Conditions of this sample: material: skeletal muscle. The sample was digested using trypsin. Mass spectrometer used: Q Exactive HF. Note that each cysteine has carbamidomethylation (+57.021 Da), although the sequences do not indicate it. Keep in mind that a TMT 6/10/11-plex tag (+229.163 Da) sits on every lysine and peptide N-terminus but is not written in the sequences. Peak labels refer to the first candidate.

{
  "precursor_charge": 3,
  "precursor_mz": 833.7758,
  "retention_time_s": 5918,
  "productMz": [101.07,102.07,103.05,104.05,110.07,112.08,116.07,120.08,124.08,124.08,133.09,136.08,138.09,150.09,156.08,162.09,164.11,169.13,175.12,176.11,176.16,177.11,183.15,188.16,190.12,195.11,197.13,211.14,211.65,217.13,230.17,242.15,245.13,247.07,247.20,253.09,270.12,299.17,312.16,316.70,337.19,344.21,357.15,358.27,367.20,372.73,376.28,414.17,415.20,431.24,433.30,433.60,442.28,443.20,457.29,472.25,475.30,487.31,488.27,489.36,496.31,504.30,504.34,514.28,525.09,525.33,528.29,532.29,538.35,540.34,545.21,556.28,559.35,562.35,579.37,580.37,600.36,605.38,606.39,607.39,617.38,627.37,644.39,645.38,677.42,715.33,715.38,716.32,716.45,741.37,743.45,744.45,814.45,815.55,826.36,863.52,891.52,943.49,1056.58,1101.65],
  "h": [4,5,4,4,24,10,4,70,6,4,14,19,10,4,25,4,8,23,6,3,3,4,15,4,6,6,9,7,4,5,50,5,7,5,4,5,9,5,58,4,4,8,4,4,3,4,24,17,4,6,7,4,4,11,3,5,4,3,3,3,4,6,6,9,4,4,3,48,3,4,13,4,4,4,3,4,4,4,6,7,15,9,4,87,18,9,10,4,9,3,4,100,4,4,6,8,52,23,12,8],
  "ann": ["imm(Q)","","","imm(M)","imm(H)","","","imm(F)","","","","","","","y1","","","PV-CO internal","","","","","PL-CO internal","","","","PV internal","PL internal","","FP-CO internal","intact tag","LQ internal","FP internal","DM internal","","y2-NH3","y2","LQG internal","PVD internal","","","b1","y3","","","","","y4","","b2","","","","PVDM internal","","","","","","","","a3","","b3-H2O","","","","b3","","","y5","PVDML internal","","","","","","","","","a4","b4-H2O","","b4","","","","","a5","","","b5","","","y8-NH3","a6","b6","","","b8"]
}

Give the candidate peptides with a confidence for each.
{"NSTIVFPLPVDMLQGIMGSNH": "99%"}

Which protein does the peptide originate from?
Stomatin (Stom, P54116), residues 264 to 284.

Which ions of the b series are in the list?
b1, b2, b3, b4, b5, b6 and b8.